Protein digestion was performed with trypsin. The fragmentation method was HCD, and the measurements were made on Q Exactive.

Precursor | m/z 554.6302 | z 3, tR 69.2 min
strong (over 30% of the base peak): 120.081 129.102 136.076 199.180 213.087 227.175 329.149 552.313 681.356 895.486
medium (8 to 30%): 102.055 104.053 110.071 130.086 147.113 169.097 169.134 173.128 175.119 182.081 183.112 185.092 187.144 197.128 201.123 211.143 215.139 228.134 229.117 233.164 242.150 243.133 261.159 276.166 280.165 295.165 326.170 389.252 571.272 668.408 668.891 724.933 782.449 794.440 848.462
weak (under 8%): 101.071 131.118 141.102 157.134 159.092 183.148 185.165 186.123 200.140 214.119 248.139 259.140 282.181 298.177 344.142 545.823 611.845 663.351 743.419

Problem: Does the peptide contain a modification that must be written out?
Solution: No modification to report.

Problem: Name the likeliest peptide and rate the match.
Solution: {"LNVEDPVTLEYITR": "firm"}

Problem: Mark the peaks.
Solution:
ion	m/z
y1	175.119
y2	276.166
y3	389.252
y4	552.313
y5	681.356
y6	794.440
y7	895.486
b2	228.134
b5	571.272
y2-NH3	259.140
y3-H2O^2	186.123
y5-H2O	663.351
a2	200.140
internal-PVT-H2O	280.165
internal-PVT	298.177
internal-VED	344.142
Imm-E	102.055
Imm-Y	136.076

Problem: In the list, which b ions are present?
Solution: b2 and b5.

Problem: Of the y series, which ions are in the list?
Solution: y1, y2, y3, y4, y5, y6 and y7.

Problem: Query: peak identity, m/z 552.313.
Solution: mz=552.313; ion=y4; description=the last 4 residues (YITR), charge 1+

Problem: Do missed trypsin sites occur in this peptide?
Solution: Missed sites: 0.